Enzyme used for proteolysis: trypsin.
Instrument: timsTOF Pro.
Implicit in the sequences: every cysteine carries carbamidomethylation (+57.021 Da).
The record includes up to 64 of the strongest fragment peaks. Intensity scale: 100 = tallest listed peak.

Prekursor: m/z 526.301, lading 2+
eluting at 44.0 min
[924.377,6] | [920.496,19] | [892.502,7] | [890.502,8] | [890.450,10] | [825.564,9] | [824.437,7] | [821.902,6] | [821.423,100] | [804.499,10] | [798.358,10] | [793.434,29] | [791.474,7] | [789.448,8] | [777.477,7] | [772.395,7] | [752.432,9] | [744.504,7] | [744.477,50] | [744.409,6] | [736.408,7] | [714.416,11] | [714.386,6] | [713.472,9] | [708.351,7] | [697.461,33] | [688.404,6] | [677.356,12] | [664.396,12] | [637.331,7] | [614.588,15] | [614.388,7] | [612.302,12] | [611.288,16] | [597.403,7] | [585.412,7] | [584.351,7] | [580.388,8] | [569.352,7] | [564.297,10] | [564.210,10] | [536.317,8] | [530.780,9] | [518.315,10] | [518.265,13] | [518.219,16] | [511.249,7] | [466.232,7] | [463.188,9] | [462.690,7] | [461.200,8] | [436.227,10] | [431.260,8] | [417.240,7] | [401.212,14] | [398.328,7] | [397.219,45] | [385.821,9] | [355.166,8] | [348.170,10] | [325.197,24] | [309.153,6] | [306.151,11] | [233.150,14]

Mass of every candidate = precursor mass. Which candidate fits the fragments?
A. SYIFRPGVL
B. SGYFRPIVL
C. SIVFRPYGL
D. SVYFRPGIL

B. b and y ions that find a matching peak: 4 for A, 7 for B, 1 for C and 1 for D.

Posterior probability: 99%
Matched peaks:
* 597.403 = y5
* 744.477 = y6
* 611.288 = b5
* 306.151 = b5++
* 708.351 = b6
* 821.423 = b7
* 920.496 = b8
* 580.388 = y5-NH3
* 890.502 = y7-NH3
* 793.434 = a7
* 892.502 = a8